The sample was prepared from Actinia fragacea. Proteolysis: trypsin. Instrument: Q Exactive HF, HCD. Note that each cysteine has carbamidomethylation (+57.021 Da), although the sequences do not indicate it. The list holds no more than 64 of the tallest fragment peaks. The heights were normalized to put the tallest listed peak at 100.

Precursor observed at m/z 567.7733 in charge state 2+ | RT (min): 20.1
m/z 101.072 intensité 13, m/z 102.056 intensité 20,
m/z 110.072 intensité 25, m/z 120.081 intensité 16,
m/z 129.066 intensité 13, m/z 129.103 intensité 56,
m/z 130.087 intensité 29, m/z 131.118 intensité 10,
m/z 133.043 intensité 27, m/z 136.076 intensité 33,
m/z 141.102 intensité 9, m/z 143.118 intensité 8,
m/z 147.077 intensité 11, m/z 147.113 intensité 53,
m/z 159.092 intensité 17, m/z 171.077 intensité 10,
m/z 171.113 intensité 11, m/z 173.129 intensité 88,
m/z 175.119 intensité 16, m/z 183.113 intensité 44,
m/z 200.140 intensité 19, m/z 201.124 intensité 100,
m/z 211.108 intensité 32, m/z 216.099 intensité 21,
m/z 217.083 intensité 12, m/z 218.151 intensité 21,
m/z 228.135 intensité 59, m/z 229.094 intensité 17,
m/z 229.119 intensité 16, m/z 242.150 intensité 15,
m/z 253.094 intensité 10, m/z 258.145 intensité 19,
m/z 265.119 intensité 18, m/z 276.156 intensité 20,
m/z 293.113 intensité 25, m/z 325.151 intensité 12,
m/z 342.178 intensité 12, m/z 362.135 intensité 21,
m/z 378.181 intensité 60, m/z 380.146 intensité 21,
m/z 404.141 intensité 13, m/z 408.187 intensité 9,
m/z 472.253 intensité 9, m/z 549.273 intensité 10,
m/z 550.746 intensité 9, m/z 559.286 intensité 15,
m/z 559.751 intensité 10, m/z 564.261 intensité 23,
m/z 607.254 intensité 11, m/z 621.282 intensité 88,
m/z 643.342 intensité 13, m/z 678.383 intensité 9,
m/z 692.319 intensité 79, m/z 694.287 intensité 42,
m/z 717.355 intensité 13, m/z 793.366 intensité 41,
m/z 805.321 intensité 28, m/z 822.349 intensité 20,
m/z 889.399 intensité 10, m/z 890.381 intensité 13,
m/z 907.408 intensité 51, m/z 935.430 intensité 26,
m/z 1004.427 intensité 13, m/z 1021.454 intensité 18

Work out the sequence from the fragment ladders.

From precursor m/z 567.7733 and charge 2+, the neutral mass comes to 1133.532 Da.

y series, read from the C-terminus, beginning at water plus a proton (19.018):
y1 147.113: +128.095 = K
y2 218.151: +71.038 = A
y3 378.181: +160.030 = C(+57.02)
y4 564.261: +186.080 = W
y5 621.282: +57.021 = G
y6 692.319: +71.037 = A
y7 793.366: +101.047 = T
y8 907.408: +114.042 = N
y9 1021.454: +114.046 = N
Spacing between the final y ion and MH+: 113.09 = L/I

In the b series, reading runs from the N-terminus and begins at a proton (1.007):
b2 228.135: +227.128 = a gap that may be A + R, or L/I + N, or Q + V (this step gives no order)
b3 342.178: +114.043 = N

LNNTAGWCAK, calculated mass 1133.529 Da, is the peptide that was matched. The ladders do not distinguish L from I.

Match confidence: 0.99
Interpreted peaks: y2-NH3+ = 201.124; y5+ = 621.282; y6+ = 692.319; y3+ = 378.181; b2+ = 228.135; y1-H2O+ = 129.103; y1+ = 147.113; y8+ = 907.408; y7+ = 793.366; b2-NH3+ = 211.108; y1-NH3+ = 130.087; immonium C(cam) = 133.043; y4+ = 564.261; y2+ = 218.151; int(NT) = 216.099; a2+ = 200.140; y9+ = 1021.454; int(NN) = 229.094; immonium W = 159.092; int(AG-CO) = 101.072; y8-NH3+ = 890.381; int(AG) = 129.066; y9-NH3+ = 1004.427; int(GWC) = 404.141; b3+ = 342.178; b3-NH3+ = 325.151; y8-H2O+ = 889.399
Likely interfering peptide: SLLQSSEDEK, charge 2, m/z 568.28; its peaks: y2+ = 276.156; y5+ = 607.254; y6+ = 694.287; y7+ = 822.349; y8+ = 935.430